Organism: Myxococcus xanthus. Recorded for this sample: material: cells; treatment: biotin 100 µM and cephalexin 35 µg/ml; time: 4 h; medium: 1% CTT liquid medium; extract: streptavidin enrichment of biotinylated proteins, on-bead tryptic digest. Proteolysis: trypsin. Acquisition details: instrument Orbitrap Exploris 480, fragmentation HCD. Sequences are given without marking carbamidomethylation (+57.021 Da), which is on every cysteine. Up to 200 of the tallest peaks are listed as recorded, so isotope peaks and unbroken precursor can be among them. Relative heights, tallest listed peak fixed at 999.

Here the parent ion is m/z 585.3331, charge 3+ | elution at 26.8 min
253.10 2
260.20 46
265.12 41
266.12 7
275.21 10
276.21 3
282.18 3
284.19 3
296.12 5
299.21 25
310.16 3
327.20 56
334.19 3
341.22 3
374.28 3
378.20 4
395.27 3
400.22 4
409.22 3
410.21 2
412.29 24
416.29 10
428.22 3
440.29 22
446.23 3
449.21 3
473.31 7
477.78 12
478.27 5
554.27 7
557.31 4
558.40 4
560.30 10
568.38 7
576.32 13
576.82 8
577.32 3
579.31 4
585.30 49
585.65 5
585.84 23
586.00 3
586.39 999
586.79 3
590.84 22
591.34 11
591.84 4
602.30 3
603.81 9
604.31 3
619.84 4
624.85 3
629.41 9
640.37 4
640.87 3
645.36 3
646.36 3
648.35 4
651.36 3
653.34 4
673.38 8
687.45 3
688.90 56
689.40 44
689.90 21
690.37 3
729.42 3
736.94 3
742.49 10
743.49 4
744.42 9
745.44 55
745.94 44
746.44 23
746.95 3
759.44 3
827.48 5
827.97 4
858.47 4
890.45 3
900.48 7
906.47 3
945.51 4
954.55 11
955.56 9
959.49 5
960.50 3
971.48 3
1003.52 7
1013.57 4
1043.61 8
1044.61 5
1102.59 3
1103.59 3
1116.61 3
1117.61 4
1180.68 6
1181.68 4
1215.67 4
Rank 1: TYLPVHDQLEALVKK [99%]
Modified residues: none
Molecular formula: C81H132N20O23
Theoretical neutral mass: 1752.9774 Da
Mass error: +0.0 ppm
Share of listed intensity explained: 21%
Cleavages seen: 9 of 14
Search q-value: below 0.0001
Order not fixed by the main ion series: T1-Y2, D7-L9, A11-L12
Labelled peaks: 688.90 is y12++, 745.44 is y13++, 689.40 is y12++ M+1, 745.94 is y13++ M+1, 265.12 is b2, 412.29 is ALVK internal, 746.44 is y13++ M+2, 590.84 is y10++, 689.90 is y12++ M+2, 591.34 is y10++ M+1, 275.21 is y2, 1043.61 is y9, 266.12 is b2 M+1, 1180.68 is y10, 1044.61 is y9 M+1, 640.37 is y11++, 1181.68 is y10 M+1, 378.20 is b3, 558.40 is y5, 591.84 is y10++ M+2, 374.28 is y3, 334.19 is PVH internal, 640.87 is y11++ M+1, 736.94 is y13-NH3++, 276.21 is y2 M+1, 687.45 is y6
Likely interfering peptide: QSPLALWQAR [z=2] - 560.30 is y4, 673.38 is y5, 744.42 is y6, 954.55 is y8